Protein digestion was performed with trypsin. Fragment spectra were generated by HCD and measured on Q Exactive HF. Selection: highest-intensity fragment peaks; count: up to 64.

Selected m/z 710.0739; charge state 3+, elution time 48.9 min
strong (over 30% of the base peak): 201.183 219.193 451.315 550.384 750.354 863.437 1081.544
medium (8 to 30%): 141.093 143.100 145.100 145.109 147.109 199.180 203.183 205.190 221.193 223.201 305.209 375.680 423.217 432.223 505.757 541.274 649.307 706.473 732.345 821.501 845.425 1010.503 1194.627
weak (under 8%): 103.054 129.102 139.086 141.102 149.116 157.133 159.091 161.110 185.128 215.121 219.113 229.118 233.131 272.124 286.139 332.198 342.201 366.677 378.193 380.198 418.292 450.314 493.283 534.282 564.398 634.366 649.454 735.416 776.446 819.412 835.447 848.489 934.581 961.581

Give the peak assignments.
y1 +K[iTRAQ8plex] (451.315), y2 +V (550.384), y3 +V (649.454), y4 +G (706.473), y5 +D (821.501), y6 +I (934.581), b3 +[iTRAQ8plex]-GGD (534.282), b4 +D (649.307), b5 +T (750.354), b6 +L (863.437), b7 +F (1010.503), b8 +A (1081.544), b9 +L (1194.627), b5-H2O (732.345), b6-H2O (845.425), a6 (835.447), int. AL-CO (157.133), int. AL (185.128), int. FA (219.113), int. ID (229.118), int. DGV (272.124), int. IDG (286.139), int. LID (342.201), tag ion (305.209)

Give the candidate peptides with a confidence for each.
[iTRAQ8plex]-GGDDTLFALIDGVVK[iTRAQ8plex] (99%)

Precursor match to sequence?
Calc. m/z 710.0752, error -1.8 ppm.

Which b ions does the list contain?
b3, b4, b5, b6, b7, b8 and b9.